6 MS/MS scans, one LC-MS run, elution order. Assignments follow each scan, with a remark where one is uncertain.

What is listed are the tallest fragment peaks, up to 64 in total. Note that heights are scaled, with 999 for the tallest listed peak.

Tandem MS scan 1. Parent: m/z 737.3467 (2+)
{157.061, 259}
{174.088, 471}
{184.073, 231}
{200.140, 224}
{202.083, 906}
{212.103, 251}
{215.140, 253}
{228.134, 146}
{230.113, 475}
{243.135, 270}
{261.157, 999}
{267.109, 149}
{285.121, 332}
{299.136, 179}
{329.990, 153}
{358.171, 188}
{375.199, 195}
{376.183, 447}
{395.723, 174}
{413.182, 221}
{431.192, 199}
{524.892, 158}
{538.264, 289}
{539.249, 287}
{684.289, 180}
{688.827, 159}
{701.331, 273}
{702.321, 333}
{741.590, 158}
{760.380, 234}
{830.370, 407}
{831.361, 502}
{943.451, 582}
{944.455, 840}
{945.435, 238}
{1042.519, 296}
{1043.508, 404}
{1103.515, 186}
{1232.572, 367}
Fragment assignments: 261.16: y2 | 376.18: y3 | 539.25: y4 | 702.32: y5 | 831.36: y6 | 944.46: y7 | 1043.51: y8 | 202.08: b2 | 431.19: b4 | 184.07: b2-H2O | 285.12: b3-H2O | 413.18: b4-H2O | 174.09: a2 | 200.14: int(QV-CO) | 212.10: int(TQ-H2O) | 215.14: int(IE-CO) | 228.13: int(QV) | 230.11: int(TQ) | 243.14: int(IE)
Rank 1: NSTQVIEYYN(+0.98)NK (prob. 80%)

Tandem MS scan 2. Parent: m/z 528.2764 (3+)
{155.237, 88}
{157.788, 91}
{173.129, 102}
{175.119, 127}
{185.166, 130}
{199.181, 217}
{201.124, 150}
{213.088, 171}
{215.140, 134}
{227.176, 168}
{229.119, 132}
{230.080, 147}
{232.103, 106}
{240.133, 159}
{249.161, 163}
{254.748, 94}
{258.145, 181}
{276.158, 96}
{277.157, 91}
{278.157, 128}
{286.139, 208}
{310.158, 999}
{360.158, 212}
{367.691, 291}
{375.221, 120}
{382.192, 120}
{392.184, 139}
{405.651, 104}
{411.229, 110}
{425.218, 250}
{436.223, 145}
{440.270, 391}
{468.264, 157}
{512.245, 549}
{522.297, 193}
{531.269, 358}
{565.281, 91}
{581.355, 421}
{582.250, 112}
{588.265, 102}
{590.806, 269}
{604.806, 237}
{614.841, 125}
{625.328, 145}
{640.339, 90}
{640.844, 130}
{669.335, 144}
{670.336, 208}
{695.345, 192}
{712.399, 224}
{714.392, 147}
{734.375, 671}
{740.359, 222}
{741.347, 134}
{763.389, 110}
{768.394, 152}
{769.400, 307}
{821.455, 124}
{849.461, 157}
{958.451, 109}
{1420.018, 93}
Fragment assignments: 276.16: y2 | 375.22: y3 | 522.30: y4 | 734.38: y6 | 367.69: y6 2+ | 436.22: y7 2+ | 468.26: b2 | 581.36: b3 | 712.40: b4 | 849.46: b5 | 531.27: b7 2+ | 604.81: b8 2+ | 258.15: y2-H2O | 310.16: y5-H2O 2+ | 440.27: a2 | 821.46: a5 | 360.16: int(PDF) | 382.19: int(IMH)
Rank 1: K(+226.08)IIMHPDFVEK (prob. 90%)
Precursor mass error: +1.7 ppm | Cleavages seen: 7 of 10

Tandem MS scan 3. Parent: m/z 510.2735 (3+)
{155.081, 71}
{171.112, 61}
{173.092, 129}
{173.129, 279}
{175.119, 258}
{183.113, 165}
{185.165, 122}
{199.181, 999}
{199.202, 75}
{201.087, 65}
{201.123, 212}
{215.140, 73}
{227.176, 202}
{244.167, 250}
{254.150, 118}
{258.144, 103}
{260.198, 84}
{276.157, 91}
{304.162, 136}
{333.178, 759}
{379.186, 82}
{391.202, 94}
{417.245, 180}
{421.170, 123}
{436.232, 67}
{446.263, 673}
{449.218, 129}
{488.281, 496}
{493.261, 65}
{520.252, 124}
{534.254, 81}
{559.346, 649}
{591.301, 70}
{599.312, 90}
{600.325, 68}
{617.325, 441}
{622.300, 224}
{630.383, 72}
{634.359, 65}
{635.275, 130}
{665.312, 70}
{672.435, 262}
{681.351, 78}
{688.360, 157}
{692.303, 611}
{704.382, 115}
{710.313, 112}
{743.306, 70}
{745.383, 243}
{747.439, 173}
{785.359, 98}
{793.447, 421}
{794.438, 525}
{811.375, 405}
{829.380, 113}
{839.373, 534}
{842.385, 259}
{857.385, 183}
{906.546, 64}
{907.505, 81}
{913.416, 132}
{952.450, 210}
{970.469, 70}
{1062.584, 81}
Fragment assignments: 276.16: y2 | 333.18: y3 | 446.26: y4 | 559.35: y5 | 672.44: y6 | 1062.58: y10 | 600.33: y11 2+ | 710.31: b7 | 857.39: b8 | 970.47: b9 | 258.14: y2-H2O | 449.22: b4-H2O | 520.25: b5-H2O | 635.28: b6-H2O | 692.30: b7-H2O | 839.37: b8-H2O | 952.45: b9-H2O | 201.12: a2
Rank 1: EVTHADGFLLIGEK (prob. 99%)
Precursor mass error: +3.5 ppm | Cleavages seen: 8 of 13

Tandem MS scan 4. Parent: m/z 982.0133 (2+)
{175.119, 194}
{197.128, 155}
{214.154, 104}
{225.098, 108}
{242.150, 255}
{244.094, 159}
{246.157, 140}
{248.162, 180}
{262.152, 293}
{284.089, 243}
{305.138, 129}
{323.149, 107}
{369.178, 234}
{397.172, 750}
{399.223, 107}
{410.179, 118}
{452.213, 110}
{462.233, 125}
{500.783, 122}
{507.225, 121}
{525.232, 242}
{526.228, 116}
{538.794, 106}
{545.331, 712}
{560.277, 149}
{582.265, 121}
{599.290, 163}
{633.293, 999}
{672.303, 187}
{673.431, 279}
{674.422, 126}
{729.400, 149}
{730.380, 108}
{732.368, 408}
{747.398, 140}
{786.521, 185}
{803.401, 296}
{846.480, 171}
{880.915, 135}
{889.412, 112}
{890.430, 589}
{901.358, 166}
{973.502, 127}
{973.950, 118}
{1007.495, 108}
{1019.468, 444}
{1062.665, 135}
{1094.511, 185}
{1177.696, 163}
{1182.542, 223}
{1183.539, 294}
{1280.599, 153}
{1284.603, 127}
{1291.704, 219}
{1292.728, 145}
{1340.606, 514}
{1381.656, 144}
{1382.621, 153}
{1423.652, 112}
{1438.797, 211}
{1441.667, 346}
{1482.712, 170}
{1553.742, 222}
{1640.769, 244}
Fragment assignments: 248.16: y2 | 545.33: y5 | 673.43: y6 | 786.52: y7 | 1062.67: y9 | 1177.70: y10 | 1291.70: y11 | 1438.80: y12 | 284.09: b3 | 397.17: b4 | 525.23: b5 | 672.30: b6 | 901.36: b8 | 507.23: b5-H2O | 369.18: a4 | 973.50: prec-NH3 2+ | 399.22: int(PSIT)
Rank 1: EN(-17.03)GLQFNDYLLKPSITK (prob. 55%); alternatively ENGLQ(-17.03)FNDYLLKPSITK (prob. 5%)

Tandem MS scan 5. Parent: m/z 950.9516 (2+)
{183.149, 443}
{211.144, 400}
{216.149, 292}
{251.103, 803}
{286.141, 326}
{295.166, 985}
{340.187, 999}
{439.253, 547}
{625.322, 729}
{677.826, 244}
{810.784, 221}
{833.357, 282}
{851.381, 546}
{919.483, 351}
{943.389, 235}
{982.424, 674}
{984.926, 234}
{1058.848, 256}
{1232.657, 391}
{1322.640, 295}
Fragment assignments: 295.17: y2 | 919.48: y8 | 251.10: b2 | 851.38: b7 | 982.42: b8 | 286.14: int(VAD) | 340.19: int(PLE) | 439.25: int(PLEV) | 625.32: int(PLEVAD)
Rank 1: YSTQIEEMPLEVADYL (prob. 90%)
Precursor mass error: +3.9 ppm | Cleavages seen: 4 of 15

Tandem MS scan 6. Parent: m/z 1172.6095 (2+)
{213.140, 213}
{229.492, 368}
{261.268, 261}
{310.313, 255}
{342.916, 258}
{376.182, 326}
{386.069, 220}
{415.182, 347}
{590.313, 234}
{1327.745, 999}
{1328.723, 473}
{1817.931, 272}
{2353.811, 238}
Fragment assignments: 376.18: y3 | 590.31: y5 | 1327.75: y12 | 415.18: b4
Rank 1: IDADIFDNLPNLNSLVLTNN(+0.98)K (prob. 35%); alternatively IDADIFDNLPNLNSLVLTN(+0.98)NK (prob. 25%)

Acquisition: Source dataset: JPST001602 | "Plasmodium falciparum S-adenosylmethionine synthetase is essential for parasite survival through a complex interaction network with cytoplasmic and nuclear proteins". The digestion used trypsin. Spectra were acquired by HCD fragmentation.